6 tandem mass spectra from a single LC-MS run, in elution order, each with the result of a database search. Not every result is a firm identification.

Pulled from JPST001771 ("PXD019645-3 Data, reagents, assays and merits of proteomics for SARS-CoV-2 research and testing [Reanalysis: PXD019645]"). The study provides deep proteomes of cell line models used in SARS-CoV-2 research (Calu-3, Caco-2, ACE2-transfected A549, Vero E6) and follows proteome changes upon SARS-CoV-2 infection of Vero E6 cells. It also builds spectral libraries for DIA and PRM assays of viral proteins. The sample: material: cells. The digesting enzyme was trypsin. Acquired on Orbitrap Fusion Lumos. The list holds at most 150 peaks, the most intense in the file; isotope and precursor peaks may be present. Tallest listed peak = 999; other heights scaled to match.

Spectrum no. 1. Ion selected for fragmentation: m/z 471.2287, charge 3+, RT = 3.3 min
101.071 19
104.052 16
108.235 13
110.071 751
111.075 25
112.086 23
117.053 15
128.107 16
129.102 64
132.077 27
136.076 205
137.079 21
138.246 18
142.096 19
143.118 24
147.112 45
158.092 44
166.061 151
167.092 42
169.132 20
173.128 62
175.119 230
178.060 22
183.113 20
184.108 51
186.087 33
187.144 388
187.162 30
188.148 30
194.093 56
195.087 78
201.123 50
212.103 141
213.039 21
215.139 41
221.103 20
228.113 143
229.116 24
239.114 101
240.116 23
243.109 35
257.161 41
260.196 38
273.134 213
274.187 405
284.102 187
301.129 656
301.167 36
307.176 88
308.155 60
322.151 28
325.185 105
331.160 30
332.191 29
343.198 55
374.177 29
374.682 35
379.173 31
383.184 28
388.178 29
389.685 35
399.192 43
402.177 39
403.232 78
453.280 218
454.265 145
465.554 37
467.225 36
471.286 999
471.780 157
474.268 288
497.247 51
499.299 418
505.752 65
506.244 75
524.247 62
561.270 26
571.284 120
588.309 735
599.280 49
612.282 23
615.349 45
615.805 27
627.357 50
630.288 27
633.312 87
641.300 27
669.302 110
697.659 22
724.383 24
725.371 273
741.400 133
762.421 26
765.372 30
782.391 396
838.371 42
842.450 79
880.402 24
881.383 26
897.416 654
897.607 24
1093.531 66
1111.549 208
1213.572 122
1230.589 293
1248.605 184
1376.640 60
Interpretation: unassigned
Observed mass: 1410.664 Da

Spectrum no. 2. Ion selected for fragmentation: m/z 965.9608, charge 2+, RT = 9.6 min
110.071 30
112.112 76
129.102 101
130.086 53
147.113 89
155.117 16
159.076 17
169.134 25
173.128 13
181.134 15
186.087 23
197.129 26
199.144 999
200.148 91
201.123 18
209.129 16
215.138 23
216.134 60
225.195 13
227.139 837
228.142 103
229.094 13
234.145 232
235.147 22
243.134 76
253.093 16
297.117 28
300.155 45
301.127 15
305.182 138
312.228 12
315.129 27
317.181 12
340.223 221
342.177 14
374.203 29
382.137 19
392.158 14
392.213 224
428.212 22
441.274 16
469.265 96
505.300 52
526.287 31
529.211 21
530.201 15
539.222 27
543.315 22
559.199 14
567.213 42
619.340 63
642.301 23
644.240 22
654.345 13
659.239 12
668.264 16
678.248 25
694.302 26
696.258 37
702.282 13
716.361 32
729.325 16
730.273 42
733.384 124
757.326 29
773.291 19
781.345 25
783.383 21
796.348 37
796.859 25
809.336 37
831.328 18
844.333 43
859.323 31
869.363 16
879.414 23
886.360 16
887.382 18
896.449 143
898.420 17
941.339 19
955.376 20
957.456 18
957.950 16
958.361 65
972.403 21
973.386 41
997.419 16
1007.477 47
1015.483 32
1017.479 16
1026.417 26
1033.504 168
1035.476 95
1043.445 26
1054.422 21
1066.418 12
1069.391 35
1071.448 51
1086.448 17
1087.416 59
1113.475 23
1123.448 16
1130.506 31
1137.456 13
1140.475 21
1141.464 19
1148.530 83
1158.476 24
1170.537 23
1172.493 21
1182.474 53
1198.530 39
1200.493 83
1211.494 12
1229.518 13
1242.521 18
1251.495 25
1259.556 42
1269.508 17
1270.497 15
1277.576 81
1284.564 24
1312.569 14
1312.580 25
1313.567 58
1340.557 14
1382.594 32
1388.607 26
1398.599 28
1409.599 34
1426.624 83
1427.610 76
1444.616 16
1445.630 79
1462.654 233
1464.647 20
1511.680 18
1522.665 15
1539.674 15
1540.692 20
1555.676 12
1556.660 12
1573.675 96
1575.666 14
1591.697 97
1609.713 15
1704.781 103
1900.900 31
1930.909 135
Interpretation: not identified
Observed mass: 1929.907 Da

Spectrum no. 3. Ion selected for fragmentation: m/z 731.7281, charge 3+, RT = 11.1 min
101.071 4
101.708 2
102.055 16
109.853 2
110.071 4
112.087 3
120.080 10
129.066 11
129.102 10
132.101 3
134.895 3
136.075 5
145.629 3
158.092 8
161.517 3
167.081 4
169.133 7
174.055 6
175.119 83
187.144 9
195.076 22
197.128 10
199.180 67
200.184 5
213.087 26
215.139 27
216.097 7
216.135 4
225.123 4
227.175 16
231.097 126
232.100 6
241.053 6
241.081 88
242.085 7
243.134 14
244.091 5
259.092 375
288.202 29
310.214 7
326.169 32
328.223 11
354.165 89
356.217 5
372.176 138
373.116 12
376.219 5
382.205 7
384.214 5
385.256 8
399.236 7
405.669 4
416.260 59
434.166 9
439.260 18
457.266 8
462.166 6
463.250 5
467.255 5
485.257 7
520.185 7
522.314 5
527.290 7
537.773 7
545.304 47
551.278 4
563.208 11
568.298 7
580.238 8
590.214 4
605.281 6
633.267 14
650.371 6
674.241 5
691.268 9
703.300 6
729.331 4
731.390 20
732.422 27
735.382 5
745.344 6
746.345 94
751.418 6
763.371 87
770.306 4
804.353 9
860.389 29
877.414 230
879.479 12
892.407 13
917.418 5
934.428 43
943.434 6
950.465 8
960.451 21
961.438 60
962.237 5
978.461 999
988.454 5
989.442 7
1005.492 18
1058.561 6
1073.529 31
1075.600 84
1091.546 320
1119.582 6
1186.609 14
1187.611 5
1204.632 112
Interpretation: unassigned
Observed mass: 2192.162 Da

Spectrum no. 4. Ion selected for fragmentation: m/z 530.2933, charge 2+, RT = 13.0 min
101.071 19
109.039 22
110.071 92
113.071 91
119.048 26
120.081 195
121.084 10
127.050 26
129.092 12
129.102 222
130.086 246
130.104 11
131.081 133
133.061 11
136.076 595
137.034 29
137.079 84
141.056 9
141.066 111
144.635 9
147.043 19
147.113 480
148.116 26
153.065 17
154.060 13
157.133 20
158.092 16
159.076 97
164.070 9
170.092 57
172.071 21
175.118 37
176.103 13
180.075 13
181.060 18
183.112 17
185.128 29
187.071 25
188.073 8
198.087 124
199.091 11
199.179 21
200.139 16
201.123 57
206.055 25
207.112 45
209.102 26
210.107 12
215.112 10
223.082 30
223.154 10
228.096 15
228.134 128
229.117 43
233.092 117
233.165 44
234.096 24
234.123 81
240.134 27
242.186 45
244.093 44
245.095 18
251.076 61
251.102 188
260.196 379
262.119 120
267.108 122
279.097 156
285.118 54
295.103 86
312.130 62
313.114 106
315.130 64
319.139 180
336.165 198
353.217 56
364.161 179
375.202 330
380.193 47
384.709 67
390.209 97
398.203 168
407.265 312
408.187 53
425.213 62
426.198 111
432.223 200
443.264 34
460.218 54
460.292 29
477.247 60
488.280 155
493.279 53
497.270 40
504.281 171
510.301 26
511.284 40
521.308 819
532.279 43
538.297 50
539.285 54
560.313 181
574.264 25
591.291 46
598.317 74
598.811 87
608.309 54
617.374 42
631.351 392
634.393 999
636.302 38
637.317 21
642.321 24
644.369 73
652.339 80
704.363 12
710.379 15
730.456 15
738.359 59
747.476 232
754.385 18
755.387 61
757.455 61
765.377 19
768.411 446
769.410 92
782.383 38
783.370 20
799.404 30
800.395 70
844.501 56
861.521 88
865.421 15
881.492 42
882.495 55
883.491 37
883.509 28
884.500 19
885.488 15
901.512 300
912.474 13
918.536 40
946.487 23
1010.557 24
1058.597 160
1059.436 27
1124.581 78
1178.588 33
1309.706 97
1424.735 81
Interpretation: none found
Observed mass: 1058.572 Da

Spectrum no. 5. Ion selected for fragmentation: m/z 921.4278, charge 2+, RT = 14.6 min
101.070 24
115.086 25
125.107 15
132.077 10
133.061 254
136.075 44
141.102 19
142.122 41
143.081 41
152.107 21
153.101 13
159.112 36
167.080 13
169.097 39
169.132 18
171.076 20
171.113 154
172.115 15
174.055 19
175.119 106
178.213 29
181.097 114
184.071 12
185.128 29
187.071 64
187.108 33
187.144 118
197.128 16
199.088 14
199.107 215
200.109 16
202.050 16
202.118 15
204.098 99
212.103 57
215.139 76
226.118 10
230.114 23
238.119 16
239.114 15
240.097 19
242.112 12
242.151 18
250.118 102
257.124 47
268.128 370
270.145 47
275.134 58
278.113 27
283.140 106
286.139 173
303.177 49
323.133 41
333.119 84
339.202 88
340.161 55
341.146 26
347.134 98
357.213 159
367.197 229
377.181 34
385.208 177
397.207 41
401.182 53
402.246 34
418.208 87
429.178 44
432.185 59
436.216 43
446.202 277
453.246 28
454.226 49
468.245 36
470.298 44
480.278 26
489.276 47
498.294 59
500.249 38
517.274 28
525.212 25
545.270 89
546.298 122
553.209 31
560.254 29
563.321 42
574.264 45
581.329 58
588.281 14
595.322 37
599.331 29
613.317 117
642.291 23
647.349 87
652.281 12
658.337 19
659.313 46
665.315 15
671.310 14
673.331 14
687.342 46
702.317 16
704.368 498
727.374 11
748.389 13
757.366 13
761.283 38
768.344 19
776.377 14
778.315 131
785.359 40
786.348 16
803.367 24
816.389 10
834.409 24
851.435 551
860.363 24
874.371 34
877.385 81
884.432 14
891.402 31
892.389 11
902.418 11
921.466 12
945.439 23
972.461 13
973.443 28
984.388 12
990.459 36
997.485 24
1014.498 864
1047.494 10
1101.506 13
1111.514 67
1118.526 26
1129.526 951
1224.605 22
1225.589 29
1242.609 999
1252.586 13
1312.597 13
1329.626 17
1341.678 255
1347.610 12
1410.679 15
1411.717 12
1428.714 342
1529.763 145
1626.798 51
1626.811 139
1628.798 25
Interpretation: unidentified
Observed mass: 1840.841 Da

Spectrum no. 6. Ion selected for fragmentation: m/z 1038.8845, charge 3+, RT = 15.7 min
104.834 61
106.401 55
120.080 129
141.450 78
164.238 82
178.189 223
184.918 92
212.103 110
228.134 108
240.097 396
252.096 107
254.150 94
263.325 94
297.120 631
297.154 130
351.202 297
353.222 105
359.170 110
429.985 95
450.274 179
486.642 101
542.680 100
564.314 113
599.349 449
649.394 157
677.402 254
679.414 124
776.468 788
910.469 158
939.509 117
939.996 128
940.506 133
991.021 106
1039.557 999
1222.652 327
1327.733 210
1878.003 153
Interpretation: none found
Observed mass: 3113.632 Da